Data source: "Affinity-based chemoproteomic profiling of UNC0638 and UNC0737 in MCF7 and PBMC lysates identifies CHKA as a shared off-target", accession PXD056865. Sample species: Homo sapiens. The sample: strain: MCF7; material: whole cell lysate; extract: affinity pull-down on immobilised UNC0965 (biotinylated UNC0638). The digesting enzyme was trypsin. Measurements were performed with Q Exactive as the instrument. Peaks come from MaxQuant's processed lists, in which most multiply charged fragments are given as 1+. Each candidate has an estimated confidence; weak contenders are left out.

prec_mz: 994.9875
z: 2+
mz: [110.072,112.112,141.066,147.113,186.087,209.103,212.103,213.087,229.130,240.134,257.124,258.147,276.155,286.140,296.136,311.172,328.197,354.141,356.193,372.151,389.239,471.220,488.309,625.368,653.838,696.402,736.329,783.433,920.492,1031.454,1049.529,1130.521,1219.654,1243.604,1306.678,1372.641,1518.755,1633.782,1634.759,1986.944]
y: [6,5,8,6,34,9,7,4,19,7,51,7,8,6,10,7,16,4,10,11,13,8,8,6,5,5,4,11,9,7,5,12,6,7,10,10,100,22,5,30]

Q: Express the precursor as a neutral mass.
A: The neutral mass is 1987.960 Da, from (m/z − 1.00728) × 2.

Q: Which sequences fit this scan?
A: GGAAVDPDSGLEHSAHVLEK
ID confidence: 0.99
Runners-up: none close

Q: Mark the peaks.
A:
110.072	immonium H
147.113	y1
186.087	b3
209.103	int AH
213.087	int DP
229.130	a4
257.124	b4
258.147	y2-H2O
276.155	y2
286.140	int AVD
296.136	int HSA
328.197	a5
354.141	int EHS
356.193	b5
389.239	y3
471.220	b6
488.309	y4
625.368	y5
653.838	y12^2
696.402	y6
783.433	y7
920.492	y8
1049.529	y9
1219.654	y11
1306.678	y12
1518.755	y14
1633.782	y15